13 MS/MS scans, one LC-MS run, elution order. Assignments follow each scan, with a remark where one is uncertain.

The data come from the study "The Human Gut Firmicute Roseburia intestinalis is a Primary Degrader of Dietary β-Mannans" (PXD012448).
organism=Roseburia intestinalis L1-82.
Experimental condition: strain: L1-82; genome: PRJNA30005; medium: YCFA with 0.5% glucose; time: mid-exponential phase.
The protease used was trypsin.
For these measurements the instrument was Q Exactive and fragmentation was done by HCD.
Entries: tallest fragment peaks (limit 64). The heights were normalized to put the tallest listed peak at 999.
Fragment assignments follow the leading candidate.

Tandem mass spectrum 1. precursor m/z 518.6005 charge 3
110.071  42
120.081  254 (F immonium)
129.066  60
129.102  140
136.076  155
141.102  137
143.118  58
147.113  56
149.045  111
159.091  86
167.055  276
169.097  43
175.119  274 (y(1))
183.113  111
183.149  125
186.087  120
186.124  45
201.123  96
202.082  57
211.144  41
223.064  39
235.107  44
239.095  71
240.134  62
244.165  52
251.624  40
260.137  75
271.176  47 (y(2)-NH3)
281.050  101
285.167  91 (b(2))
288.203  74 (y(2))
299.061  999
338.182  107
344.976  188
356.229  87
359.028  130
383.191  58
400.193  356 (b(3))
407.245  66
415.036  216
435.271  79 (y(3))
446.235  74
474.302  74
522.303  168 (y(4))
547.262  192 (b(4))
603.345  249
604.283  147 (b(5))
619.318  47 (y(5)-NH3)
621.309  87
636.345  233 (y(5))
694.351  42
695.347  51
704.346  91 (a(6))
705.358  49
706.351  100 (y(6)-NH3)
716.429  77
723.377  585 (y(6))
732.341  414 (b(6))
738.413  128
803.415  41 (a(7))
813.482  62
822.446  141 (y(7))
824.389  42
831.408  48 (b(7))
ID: RQN(deam)FGQVSNSFIR (95%)

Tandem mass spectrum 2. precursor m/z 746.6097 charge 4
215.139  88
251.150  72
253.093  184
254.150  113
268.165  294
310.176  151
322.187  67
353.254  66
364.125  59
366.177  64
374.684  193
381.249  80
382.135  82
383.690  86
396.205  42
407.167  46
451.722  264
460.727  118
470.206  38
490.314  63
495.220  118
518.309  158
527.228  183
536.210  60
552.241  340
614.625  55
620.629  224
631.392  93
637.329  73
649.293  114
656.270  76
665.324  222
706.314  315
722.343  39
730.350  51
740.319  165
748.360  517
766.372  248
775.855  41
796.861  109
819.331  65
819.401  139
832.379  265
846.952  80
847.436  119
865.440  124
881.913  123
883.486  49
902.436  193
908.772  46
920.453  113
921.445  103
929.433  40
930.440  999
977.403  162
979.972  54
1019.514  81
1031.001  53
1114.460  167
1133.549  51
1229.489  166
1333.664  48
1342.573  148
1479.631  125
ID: unknown

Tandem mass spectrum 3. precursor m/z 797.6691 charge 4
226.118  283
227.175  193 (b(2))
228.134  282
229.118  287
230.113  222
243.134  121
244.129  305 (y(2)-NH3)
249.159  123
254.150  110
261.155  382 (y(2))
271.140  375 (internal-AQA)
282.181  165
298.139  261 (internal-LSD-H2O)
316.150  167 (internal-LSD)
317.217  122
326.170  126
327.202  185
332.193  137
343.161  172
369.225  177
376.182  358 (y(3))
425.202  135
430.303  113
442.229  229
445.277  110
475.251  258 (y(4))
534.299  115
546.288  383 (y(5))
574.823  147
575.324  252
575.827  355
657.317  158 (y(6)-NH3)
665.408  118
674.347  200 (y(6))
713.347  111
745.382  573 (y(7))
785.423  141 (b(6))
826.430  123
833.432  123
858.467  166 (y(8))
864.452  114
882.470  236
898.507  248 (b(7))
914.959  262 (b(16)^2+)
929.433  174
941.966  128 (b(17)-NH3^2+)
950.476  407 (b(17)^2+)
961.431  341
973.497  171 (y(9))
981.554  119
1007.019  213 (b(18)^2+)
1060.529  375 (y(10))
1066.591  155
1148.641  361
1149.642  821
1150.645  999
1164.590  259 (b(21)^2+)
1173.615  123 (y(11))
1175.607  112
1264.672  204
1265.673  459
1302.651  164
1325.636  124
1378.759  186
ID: LIDKWEIKTNTENN(deam)GAAILSDIAQAVDNK isolated at M+2 (65%); else LIDKWEIKTNTEN(deam)NGAAILSDIAQAVDNK isolated at M+2 (15%); else LIDKWEIKTN(deam)TENNGAAILSDIAQAVDNK isolated at M+2 (10%)

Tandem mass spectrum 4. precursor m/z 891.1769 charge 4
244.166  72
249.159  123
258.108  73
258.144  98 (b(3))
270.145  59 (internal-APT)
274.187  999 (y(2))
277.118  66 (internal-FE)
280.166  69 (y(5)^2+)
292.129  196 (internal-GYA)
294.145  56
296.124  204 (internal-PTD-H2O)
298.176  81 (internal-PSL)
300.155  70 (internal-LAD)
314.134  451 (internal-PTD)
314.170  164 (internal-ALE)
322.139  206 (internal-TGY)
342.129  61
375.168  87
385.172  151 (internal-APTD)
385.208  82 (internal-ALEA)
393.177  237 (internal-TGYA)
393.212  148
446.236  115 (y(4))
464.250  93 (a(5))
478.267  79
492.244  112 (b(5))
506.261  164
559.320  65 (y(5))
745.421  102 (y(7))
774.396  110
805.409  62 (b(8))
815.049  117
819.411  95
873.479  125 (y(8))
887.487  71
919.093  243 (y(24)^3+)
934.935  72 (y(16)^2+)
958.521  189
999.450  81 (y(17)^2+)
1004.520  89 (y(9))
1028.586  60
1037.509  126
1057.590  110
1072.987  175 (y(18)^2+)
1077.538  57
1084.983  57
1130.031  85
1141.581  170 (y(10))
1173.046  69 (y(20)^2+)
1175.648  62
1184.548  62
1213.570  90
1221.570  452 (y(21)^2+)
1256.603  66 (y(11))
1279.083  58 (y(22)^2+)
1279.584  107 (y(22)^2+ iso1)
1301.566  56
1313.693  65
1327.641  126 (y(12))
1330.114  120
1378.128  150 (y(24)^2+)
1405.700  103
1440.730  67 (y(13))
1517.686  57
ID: VTGYALEAPTDPSLFEMC(cam)HLADHMQSVIGDVR isolated at M+2 (99%)

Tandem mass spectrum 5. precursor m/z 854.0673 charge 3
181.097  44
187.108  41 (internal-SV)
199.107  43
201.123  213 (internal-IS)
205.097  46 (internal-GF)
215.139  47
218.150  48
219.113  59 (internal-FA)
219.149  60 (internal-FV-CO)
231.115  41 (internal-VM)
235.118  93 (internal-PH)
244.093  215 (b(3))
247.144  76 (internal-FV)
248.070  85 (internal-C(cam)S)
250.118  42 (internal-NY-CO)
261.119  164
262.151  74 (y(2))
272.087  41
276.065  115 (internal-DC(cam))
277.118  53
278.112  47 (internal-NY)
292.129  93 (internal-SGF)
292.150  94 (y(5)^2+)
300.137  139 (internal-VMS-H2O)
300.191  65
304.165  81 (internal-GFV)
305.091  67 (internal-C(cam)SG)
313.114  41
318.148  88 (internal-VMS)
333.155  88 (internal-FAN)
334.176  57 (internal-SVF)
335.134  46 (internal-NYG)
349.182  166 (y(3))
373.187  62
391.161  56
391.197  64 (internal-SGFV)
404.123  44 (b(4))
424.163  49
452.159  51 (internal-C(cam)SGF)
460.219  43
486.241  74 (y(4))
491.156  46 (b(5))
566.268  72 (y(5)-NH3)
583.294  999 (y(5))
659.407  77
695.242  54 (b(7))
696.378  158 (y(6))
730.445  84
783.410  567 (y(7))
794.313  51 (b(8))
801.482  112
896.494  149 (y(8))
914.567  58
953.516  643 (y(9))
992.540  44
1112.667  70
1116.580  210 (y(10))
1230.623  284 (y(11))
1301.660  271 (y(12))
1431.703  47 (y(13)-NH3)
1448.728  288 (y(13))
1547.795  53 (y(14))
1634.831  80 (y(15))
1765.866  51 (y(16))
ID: GADC(cam)SGFVMSVFANYGISLPHSSR isolated at M+1 (99%)

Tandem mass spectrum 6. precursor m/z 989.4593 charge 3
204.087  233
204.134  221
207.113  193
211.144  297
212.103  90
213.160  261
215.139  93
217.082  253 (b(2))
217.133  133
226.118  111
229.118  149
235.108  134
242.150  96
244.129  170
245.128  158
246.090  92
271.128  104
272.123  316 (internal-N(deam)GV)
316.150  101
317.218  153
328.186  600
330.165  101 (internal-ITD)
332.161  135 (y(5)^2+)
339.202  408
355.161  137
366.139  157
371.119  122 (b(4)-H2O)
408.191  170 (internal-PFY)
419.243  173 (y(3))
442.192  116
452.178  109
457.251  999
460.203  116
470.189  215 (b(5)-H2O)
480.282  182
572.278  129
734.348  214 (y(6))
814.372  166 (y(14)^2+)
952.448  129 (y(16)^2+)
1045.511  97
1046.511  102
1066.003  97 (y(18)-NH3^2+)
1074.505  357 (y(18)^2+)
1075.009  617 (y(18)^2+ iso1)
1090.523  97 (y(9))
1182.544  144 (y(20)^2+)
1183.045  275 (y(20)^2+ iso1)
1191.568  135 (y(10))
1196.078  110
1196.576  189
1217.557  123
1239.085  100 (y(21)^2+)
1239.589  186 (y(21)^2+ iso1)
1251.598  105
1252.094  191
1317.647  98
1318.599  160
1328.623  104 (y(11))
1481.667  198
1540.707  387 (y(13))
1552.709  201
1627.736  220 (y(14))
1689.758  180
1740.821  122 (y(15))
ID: SEN(deam)GVITDPFYLSPDHTLQDAEDLMR isolated at M+2 (90%)

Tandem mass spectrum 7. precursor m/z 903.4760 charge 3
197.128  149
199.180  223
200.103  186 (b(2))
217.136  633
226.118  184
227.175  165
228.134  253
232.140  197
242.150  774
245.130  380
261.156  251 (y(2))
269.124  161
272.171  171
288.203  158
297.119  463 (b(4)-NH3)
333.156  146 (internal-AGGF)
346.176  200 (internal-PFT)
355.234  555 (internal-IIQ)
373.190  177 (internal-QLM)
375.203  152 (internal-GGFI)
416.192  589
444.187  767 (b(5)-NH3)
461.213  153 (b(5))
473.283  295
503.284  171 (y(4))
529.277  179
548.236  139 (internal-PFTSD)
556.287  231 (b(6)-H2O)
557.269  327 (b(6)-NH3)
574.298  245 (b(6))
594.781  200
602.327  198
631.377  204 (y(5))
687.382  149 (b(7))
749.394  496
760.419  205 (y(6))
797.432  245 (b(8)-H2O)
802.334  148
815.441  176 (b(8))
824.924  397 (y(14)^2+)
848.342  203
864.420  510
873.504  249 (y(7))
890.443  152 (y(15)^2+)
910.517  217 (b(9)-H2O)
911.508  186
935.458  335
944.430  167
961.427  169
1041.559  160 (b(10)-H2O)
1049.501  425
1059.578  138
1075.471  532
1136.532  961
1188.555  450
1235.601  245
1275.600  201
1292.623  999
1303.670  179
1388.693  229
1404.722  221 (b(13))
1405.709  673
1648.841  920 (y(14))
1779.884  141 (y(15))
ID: QAGGFIIQLMPFTSDEVIEKLENK isolated at M+1 (99%)

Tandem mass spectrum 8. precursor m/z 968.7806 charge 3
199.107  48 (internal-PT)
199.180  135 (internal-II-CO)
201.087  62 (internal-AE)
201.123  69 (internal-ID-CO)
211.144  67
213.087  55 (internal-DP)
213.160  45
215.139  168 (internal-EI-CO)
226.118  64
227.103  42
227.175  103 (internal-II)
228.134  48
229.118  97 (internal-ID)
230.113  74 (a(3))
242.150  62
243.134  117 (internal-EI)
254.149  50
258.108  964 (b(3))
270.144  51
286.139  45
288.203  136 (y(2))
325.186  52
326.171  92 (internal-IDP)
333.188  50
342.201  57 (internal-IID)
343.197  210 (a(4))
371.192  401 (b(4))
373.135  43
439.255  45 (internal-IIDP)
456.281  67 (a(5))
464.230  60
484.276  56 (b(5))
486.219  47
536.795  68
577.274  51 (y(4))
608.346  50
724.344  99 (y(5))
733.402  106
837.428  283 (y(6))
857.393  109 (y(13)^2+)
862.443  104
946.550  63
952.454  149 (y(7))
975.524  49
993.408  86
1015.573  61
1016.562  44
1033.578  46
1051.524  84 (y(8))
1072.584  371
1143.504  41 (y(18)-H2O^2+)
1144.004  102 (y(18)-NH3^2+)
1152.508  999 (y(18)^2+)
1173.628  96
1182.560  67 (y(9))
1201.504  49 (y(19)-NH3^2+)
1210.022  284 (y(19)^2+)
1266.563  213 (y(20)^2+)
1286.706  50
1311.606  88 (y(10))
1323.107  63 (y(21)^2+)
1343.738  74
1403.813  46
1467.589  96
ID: GAEIIDPTNYDRMDEMVDLFC(cam)ELR isolated at M+2 (99%)

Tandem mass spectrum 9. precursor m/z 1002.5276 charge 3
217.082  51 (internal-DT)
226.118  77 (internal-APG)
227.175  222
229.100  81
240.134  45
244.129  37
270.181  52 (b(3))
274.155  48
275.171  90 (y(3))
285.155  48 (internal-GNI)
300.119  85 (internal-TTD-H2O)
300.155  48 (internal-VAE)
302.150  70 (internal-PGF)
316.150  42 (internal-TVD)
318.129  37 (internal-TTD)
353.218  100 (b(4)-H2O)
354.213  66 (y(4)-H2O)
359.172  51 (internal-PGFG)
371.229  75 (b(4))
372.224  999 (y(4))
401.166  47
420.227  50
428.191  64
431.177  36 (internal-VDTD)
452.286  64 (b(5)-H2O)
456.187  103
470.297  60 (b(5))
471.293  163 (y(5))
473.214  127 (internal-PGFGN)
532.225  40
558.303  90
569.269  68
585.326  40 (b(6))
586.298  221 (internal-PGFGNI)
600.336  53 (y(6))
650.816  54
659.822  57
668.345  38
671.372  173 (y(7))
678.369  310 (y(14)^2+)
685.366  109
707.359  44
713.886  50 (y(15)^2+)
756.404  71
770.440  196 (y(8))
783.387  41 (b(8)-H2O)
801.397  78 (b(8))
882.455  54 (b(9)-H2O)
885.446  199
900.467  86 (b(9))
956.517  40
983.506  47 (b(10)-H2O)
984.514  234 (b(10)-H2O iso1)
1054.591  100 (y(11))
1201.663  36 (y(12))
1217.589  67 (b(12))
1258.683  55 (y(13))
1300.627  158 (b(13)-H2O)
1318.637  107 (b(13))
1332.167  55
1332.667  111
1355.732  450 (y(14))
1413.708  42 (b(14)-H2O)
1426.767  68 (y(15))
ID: LGVTVDTDVTTDTLFAPGFGNIVAEVPAGK isolated at M+1 (99%)

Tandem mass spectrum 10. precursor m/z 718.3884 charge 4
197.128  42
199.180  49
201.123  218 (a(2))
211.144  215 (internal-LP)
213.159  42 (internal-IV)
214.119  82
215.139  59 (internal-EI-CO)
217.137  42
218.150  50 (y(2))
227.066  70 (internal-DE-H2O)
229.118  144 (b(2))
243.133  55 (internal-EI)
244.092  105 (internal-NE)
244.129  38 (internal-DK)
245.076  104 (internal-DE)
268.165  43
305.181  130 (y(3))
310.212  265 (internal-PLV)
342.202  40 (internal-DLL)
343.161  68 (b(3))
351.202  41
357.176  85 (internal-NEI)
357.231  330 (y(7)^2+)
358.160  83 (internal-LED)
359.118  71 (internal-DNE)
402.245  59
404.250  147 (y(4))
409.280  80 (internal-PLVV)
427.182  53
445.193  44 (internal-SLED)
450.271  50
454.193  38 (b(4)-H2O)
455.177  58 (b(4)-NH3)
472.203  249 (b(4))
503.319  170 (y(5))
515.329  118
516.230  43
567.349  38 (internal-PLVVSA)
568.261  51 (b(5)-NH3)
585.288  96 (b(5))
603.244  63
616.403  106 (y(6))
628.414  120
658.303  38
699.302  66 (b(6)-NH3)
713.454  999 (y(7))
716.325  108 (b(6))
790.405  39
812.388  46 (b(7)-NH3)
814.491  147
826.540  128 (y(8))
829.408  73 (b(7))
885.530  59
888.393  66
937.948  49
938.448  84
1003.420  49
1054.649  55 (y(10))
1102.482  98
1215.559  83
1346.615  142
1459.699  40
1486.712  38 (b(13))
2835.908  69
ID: LDNEIMIVDKDEASLEDLLPLVVSAK isolated at M+1 (99%)

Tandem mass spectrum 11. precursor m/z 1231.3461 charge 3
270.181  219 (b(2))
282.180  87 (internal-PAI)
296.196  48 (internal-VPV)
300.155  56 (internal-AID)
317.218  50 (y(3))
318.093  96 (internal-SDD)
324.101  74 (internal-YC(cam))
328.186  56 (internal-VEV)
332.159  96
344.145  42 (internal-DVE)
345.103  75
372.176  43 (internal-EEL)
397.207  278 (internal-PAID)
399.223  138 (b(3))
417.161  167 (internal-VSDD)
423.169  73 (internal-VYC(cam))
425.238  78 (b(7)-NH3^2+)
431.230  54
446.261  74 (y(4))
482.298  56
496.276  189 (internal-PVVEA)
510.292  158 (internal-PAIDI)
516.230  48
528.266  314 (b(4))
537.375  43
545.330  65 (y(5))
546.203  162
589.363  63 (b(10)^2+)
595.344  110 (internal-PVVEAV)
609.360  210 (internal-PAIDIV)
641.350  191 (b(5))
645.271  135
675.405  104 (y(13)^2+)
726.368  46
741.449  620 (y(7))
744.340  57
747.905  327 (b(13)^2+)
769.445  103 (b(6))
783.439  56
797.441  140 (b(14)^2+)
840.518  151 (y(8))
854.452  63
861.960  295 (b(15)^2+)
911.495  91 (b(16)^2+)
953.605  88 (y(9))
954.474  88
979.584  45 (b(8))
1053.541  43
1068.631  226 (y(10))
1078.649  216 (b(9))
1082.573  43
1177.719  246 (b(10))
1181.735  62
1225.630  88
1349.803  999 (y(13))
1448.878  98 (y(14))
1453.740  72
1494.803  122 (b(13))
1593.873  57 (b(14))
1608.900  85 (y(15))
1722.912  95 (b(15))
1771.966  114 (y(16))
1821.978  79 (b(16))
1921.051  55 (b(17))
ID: (cam)-LVEELKPLVVSDDVEVVYC(cam)VPAIDIVPVVEAVK (50%)

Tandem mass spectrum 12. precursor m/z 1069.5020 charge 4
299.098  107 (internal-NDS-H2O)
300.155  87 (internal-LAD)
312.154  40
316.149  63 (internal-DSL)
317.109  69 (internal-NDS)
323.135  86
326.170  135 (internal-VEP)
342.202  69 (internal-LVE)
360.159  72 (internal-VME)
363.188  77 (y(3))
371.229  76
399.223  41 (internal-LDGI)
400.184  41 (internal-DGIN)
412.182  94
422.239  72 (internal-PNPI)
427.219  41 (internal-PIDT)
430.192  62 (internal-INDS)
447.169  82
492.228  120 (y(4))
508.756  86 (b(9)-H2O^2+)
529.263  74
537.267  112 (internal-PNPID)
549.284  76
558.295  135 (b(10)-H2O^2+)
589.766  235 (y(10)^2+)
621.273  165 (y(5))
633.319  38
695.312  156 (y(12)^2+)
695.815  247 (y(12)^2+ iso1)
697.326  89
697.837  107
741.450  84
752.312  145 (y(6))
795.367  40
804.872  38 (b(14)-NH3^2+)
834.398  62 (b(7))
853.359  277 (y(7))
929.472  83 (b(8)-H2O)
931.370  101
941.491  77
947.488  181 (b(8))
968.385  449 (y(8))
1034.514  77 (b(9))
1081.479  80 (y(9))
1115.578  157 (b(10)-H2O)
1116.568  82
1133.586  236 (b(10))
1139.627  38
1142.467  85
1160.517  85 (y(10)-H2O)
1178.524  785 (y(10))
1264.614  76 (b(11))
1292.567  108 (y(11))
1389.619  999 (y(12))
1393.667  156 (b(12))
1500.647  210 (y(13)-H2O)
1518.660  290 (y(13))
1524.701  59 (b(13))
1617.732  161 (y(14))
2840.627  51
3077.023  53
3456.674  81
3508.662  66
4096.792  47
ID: ELADKYNLSVMEMTGFLDGINDSLVEPNPIDTMEEDTK isolated at M+1 (90%); else ELADKYNLSVMEMTGFLDGIN(deam)DSLVEPNPIDTMEEDTK (10%)

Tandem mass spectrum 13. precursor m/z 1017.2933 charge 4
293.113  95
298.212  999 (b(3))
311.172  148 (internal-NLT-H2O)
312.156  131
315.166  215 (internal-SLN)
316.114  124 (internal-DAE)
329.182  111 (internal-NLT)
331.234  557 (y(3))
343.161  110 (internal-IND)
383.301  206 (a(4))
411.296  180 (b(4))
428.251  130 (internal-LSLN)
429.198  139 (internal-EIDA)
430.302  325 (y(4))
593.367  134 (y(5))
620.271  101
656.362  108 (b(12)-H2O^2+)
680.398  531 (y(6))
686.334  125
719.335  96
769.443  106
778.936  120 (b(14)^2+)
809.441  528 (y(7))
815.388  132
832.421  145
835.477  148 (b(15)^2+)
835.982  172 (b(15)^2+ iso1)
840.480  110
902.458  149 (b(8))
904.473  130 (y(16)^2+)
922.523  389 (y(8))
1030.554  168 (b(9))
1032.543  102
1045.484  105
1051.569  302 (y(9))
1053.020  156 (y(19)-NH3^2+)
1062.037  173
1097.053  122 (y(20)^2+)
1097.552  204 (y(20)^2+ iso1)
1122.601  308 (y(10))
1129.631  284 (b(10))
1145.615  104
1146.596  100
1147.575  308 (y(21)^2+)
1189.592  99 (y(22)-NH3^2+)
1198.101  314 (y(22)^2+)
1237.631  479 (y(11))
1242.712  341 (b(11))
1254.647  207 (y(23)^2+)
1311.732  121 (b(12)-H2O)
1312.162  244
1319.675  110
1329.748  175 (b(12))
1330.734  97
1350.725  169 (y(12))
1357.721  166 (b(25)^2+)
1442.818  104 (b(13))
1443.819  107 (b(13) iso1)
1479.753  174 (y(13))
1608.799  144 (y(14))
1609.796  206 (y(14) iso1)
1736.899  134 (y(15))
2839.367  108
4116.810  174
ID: LALINDFDKVLSLNLTTAQADAKEEIDAELESYVLAK isolated at M+2 (99%)